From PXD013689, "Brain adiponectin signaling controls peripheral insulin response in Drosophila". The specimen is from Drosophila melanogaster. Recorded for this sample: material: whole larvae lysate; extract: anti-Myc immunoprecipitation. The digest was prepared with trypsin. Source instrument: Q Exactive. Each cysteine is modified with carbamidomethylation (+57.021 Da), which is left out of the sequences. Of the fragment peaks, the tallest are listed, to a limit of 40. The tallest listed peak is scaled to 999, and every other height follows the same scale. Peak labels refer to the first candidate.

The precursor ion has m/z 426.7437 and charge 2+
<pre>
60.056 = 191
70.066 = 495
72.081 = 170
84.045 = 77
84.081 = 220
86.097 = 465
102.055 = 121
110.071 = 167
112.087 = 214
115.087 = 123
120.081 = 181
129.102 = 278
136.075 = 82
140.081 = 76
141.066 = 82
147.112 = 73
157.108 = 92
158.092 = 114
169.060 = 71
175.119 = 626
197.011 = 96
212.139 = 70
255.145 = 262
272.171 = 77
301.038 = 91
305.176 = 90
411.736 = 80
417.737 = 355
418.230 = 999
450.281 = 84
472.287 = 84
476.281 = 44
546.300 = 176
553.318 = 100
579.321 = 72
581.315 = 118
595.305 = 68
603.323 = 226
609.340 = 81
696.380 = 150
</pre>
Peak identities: y1 +R at 175.119; y2 +P at 272.171; y4 +SL at 472.287; y5 +H at 609.340; y5^2 at 305.176; y6 +S at 696.380; b5 at 581.315; y1-18 at 157.108; y1-17 at 158.092; y2-17 at 255.145; a5 at 553.318; p-18^2 at 417.737; p-17^2 at 418.230; imm. P at 70.066; imm. L/I at 86.097; imm. H at 110.071; imm. R-17 at 112.087
Candidates, best first:
1) RSHSLPR: 99%
Molecular formula: C35H61N15O10; Precursor mass error: +0.3 ppm; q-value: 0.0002